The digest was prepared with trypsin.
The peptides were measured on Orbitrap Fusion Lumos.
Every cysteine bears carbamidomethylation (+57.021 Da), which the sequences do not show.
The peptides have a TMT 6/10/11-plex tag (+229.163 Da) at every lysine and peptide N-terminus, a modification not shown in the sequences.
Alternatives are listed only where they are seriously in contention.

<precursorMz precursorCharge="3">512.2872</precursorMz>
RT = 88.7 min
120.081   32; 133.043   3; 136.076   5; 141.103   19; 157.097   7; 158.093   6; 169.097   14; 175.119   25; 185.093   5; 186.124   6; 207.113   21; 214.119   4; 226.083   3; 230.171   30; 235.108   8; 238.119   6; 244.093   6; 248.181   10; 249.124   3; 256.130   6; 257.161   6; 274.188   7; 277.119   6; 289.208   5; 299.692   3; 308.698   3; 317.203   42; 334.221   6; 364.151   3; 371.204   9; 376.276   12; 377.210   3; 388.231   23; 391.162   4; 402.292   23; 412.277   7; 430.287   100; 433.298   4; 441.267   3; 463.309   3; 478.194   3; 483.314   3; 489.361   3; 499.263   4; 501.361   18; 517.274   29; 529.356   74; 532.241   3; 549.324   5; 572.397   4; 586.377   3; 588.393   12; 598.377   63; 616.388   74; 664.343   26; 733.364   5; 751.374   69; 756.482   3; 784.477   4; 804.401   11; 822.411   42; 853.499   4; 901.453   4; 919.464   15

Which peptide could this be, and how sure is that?
SLVSPASFENVR
Estimated probability: 99%

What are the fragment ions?
430.29 b2; 616.39 b4; 529.36 b3; 751.37 y6; 598.38 b4-H2O; 317.20 b1; 822.41 y7; 120.08 imm F; 230.17 cleaved tag; 517.27 y4; 664.34 y5; 175.12 y1; 402.29 a2; 388.23 y3; 207.11 internal-SF-CO; 141.10 internal-PA-CO; 501.36 a3; 919.46 y8; 169.10 internal-PA; 588.39 a4; 804.40 y7-H2O; 371.20 y3-NH3; 235.11 internal-SF; 157.10 internal-SP-CO; 412.28 b2-H2O; 274.19 y2; 244.09 internal-EN; 256.13 internal-SPA; 186.12 internal-NV-CO; 158.09 y1-NH3; 238.12 internal-SPA-H2O; 257.16 y2-NH3; 277.12 internal-FE; 289.21 a1; 733.36 y6-H2O; 185.09 internal-SP; 853.50 b7-H2O; 784.48 b6; 499.26 y4-H2O; 901.45 y8-H2O; 214.12 internal-NV; 391.16 internal-FEN; 478.19 internal-SFEN; 249.12 internal-FE-CO; 756.48 a6; 226.08 internal-EN-H2O; 532.24 internal-PASFE; 364.15 internal-SFE

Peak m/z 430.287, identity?
m/z 430.287 is assigned as b2, that is, the first 2 residues (SL), charge 1+.

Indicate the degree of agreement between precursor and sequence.
A theoretical m/z of 512.2857 puts the error at +2.8 ppm.